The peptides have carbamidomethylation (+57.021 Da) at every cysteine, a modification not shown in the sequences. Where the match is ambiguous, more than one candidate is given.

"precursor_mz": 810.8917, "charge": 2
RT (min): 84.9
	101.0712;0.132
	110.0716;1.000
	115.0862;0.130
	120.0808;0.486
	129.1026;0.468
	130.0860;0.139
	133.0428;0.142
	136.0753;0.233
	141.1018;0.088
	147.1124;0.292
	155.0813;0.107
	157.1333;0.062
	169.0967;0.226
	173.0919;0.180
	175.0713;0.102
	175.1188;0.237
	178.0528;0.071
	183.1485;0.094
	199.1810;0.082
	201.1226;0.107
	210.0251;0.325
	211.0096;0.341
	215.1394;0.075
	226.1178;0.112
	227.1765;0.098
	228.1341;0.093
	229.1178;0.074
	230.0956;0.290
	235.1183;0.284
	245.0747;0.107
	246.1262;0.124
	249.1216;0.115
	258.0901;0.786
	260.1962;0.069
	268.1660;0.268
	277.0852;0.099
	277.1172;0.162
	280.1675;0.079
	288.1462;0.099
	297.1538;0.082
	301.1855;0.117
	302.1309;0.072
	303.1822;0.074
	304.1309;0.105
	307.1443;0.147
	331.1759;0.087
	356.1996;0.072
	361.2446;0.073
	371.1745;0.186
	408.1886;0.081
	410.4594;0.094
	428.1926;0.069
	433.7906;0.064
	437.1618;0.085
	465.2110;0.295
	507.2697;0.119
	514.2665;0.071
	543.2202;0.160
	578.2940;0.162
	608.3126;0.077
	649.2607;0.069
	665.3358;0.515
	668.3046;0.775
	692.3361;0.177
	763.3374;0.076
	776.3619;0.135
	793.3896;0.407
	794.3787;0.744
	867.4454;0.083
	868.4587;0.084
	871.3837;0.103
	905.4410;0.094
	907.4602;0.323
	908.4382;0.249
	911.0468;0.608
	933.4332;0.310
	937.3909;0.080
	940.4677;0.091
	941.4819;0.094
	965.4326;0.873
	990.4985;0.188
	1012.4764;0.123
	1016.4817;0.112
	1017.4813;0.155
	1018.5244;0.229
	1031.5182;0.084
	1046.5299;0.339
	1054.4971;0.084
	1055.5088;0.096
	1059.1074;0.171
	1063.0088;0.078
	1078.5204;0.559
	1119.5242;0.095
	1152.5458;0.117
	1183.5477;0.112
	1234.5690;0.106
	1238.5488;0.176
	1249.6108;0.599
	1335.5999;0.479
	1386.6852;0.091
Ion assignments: 129.1026 y1-H2O, 130.0860 y1-NH3, 133.0428 immonium C(cam), 147.1124 y1, 155.0813 b2-H2O, 173.0919 b2, 268.1660 b3-H2O, 307.1443 y2, 371.1745 int(IPC), 408.1886 y3, 428.1926 int(PCIG), 465.2110 y4, 543.2202 int(PCIGD), 578.2940 y5, 668.3046 y12^2, 692.3361 y6, 776.3619 y7-NH3, 793.3896 y7, 965.4326 y9, 1078.5204 y10, 1238.5488 y11, 1335.5999 y12
Top candidate: ATIPCIGDTNIGTCK
P(correct): 99%
Mods: only the fixed ones
Elemental formula: C66H113N19O24S2
Calculated mass: 1619.7647 Da
Explained intensity: 31%
Residues whose order the peaks leave open: A1-T2, G7-D8

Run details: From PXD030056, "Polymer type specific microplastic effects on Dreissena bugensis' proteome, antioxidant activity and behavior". The sample comes from Dreissena rostriformis bugensis. Digestive gland lysed in urea/thiourea/CHAPS buffer, sonicated, reduced, alkylated and trypsin-digested in solution; nano-LC on PepMap C18 (50 cm) with 170 min gradient; Q Exactive HF-X data-dependent acquisition, top 15. Experimental condition: material: digestive gland. Protein cleavage by trypsin. Instrument | Q Exactive HF-X.